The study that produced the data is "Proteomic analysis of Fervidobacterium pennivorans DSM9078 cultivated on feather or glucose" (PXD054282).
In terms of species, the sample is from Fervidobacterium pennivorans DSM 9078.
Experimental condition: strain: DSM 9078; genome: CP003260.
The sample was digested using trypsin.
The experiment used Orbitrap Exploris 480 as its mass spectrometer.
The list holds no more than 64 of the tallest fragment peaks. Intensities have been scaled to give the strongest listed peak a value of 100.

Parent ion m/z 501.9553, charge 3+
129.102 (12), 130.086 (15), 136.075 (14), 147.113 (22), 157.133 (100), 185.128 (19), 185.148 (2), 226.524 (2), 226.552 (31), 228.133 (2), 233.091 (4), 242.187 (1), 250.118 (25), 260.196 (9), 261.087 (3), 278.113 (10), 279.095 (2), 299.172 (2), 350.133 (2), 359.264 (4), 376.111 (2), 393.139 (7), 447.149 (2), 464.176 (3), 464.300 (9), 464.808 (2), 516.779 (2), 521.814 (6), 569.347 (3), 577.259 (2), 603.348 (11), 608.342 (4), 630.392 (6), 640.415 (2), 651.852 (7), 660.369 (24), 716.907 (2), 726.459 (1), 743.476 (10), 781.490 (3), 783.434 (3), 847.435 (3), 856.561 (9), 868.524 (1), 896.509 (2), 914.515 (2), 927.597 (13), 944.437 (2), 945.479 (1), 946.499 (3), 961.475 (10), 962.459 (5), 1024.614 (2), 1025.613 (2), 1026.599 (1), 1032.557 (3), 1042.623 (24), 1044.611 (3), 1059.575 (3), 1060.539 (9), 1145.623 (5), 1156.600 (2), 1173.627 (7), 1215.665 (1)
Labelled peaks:
y1-H2O+: 129.10
y1-NH3+: 130.09
Y immonium: 136.08
y1+: 147.11
a2+: 157.13
b2+: 185.13
int IN: 228.13
y2-H2O+: 242.19
int NY-CO: 250.12
y2+: 260.20
int NY: 278.11
int YD: 279.10
b3+: 299.17
int YDA: 350.13
y3+: 359.26
int NYD: 393.14
int NYDA: 464.18
y8++: 464.30
y9++: 521.81
b5+: 577.26
y10++: 603.35
y5+: 630.39
y11-NH3++: 651.85
y11++: 660.37
y12++: 716.91
y6+: 743.48
y7+: 856.56
y8+: 927.60
y9-H2O+: 1024.61
y9-H2O+ isotope: 1025.61
y9+: 1042.62
Match: AINYDALIRDVLK (0.99)
Modified residues: none | Calculated monoisotopic mass: 1502.8457 Da | Share of listed intensity explained: 74% | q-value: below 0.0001 | Organism: Fervidobacterium pennivorans